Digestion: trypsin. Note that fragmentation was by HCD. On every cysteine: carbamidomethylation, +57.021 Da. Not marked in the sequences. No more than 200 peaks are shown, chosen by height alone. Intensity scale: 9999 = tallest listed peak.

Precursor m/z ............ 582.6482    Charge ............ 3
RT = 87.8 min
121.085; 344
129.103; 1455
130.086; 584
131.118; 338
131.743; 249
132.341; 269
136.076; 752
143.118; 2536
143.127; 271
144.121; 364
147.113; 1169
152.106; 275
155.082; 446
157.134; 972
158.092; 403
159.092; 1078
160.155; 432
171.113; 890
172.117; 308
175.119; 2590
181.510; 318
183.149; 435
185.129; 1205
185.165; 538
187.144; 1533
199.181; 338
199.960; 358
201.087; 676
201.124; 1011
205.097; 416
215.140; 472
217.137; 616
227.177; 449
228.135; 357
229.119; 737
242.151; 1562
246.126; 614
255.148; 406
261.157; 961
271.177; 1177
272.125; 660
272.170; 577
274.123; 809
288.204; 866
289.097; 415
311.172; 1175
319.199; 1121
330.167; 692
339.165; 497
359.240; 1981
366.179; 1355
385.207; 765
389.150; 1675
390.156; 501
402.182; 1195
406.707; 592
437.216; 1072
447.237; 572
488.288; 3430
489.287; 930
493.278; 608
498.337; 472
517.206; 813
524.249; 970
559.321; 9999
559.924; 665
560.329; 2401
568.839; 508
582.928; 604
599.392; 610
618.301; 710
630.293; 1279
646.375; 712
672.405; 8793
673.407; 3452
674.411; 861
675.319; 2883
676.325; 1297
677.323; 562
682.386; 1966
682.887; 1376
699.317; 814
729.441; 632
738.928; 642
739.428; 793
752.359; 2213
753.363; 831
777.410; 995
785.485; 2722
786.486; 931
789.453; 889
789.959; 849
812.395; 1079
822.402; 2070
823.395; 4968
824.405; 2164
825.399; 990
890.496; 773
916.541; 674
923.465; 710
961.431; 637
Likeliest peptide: IQCIDISMILAEAIR [0.99]
Formula: C75H132N20O23S2
Theoretical neutral mass: 1744.9216 Da
Backbone bonds with an ion: 11 of 14
Precursor neutral mass: 1744.923 Da
Order not fixed by the main ion series: I1-Q2, I4-D5, I6-S7
Identified fragments: {"559.321": "y5", "672.405": "y6", "673.407": "y6 isotope", "488.288": "y4", "785.485": "y7", "175.119": "y1", "560.329": "y5 isotope", "359.240": "y3", "389.150": "internal CID", "242.151": "b2", "630.293": "b5", "402.182": "b3", "271.177": "y2-NH3", "812.395": "b7-H2O", "786.486": "y7 isotope", "489.287": "y4 isotope", "288.204": "y2", "674.411": "y6 2nd isotope", "517.206": "internal QCID", "385.207": "internal LAEA", "916.541": "y8", "272.125": "internal AEA", "493.278": "y9-H2O 2+", "390.156": "internal CID isotope", "158.092": "y1-NH3"}
Probable co-eluting peptide: DLHASLDAVFGGNWNK/3 at m/z 581.95, with y1 147.113, b2 229.119, y2 261.157, b3 366.179, b4 437.216, y3 447.237, b5 524.249, y5 618.301, y6 675.319, b7 752.359, b8 823.395